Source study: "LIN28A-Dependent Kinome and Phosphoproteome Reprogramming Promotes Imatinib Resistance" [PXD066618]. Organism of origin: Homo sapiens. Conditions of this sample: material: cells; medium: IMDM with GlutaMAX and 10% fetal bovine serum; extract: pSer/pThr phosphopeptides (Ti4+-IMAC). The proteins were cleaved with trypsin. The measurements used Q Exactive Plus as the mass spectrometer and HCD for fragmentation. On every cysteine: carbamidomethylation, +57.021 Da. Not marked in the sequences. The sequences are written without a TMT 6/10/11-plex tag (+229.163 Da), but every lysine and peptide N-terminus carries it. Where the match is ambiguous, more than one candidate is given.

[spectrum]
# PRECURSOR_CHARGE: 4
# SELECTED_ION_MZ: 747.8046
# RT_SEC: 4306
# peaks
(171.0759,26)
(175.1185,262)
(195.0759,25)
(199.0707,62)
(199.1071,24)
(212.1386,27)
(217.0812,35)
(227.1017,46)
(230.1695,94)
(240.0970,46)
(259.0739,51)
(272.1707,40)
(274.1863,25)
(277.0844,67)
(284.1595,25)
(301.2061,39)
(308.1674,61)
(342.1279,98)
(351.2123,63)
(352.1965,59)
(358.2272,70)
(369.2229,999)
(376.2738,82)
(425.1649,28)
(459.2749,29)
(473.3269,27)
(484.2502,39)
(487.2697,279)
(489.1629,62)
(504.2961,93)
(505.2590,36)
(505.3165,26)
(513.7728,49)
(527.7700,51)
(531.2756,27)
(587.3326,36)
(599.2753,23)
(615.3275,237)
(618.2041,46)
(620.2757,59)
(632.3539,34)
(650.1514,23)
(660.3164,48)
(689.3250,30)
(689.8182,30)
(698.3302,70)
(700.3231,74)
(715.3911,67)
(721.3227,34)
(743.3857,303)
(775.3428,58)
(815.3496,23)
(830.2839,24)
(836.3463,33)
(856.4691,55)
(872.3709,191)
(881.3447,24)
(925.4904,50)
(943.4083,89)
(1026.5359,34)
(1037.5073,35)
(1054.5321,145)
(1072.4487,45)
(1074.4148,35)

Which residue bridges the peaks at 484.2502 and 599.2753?
The gap comes to 115.0251. The residue that fits is aspartate (D), residue mass 115.0269.

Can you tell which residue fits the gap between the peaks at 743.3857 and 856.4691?
Difference 113.0834, in line with leucine or isoleucine (L/I) (residue mass 113.0841).

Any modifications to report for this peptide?
Yes. On the peptide: phosphorylation on S7, oxidation on M12 and oxidation on M14.

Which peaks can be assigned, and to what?
ion	m/z
y1	175.12
internal DT-H2O	199.07
internal EP-CO	199.11
internal DT	217.08
internal EP	227.10
tag ion	230.17
internal M(ox)E-H2O	259.07
y2	272.17
internal M(ox)E	277.08
b1	301.21
internal PED	342.13
y3-H2O	351.21
y3-NH3	352.20
b2	358.23
y3	369.22
internal DDPP	425.16
a3	459.27
y4	484.25
b3	487.27
internal PEDM(ox)	489.16
a4	587.33
y5	599.28
b4	615.33
internal PEDM(ox)E	618.20
y6	700.32
a5	715.39
b5	743.39
y7	815.35
b6	856.47
y8	872.37
b7-H3PO4	925.49
y9	943.41
b8-H3PO4	1054.53
y10	1072.45
y19-H3PO4^2	1074.41

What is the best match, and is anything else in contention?
  AGEQQLS(ph)EPEDM(ox)EM(ox)EAGDTDDPPR - 99%